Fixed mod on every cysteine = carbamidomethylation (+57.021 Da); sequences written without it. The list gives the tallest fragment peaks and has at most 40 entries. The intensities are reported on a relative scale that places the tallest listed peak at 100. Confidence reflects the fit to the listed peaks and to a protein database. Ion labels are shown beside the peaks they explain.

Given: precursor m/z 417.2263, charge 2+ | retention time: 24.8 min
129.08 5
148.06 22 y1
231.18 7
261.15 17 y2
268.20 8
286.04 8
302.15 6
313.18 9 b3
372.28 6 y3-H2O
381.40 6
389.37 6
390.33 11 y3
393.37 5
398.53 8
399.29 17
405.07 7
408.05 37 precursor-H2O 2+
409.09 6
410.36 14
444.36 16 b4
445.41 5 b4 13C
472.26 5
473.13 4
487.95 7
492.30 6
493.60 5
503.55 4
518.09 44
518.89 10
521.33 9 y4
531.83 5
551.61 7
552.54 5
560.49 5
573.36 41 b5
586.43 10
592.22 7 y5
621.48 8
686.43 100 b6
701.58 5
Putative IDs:
1) KIAMEIE (99%)
PTMs: none; Elemental formula: C36H64N8O12S; Mass error: +1.9 ppm; Cleavages seen: 5 of 6; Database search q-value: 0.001; Source protein: Septum site-determining protein DivIVA (divIVA, P71021); Residues: 113-119; Organism: Bacillus subtilis; Measured neutral mass: 832.438 Da; Stretches of unproven order: K1-I2

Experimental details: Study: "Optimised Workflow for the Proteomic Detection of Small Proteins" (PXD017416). Species of origin: Bacillus subtilis subsp. subtilis str. 168. The sample: strain: 168 trp+; material: cells (intracellular proteins); extract: Arg-C digest; method: LTQ Orbitrap Elite, CID. Fragmented by CID. Fragment m/z values are accurate only to about 0.5.